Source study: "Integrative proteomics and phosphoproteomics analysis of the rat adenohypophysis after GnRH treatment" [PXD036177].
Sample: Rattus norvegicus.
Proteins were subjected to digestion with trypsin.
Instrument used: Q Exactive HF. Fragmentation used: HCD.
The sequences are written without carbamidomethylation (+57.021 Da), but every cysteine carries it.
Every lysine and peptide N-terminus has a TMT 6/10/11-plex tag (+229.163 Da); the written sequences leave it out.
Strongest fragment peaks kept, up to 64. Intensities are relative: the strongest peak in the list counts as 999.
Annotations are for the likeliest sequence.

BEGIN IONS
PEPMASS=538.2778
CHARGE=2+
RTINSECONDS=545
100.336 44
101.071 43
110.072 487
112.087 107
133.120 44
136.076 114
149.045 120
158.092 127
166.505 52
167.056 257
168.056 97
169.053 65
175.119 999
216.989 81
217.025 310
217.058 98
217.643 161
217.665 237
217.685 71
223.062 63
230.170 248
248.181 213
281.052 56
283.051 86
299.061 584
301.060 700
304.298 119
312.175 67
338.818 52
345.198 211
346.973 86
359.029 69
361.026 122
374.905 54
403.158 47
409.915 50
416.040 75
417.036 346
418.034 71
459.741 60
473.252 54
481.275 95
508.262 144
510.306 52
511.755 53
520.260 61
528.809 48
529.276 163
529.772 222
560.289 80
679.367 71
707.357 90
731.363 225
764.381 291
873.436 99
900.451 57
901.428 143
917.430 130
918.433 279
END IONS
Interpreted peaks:
175.119,y1
312.175,y2
731.363,y6
345.198,b1
473.252,b2
560.289,b3
707.357,b4
764.381,b5
901.428,b6
158.092,y1-NH3
529.276,precursor-H2O^2+
529.772,precursor-NH3^2+
101.071,Q immonium
110.072,H immonium
112.087,R-NH3 immonium
230.170,whole tag
Hits:
  DQSFGHR | 0.98
Molecular formula: C43[13C]4H71N14[15N]O14; Matched intensity: 38%; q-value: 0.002; Species: Rattus norvegicus; Precursor neutral mass: 1074.541 Da; Residues the ladder does not order: none